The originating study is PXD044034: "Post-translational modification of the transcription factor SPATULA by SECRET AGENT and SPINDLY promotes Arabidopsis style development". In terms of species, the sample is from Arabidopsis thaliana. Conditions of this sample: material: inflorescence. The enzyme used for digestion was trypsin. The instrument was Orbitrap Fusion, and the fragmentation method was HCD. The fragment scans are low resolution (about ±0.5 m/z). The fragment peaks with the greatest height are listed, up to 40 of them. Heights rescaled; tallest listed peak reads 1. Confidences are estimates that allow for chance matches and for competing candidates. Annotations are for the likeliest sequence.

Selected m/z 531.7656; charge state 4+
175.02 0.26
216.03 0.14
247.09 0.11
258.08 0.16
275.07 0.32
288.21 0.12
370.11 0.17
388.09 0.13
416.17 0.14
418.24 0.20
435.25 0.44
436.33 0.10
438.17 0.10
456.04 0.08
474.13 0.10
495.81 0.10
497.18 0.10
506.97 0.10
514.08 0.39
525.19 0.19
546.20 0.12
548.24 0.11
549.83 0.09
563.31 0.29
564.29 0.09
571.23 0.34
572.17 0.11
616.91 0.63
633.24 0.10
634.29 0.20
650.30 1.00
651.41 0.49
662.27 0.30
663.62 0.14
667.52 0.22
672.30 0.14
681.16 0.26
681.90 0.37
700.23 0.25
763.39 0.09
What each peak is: y1 +R = 175.02; y2 +L = 288.21; y3 +F = 435.25; y4 +Q = 563.31; y5 +S = 650.30; y6 +I = 763.39; y9^2 +SDE = 548.24; b2 +HH = 275.07; b3 +L = 388.09; b4 +H = 525.19; b5 +H = 662.27; b11^2 = 616.91; b12^2 +E = 681.16; y3-NH3 = 418.24; y5-NH3 = 633.24; b3-H2O = 370.11; b12-H2O^2 = 672.30; a2 = 247.09; a4 = 497.18; a5 = 634.29; y3 13C = 436.33; y4 13C = 564.29; y5 13C = 651.41
Best hit: HHLHHPPSSSDEISQFLR
ID confidence: secure
Other possibilities: none found
Modified residues: none | Monoisotopic mass: 2123.0297 Da | Explained intensity: 66% | Neutral mass: 2123.033 Da | Order taken from the database: P6-S9, S10-D11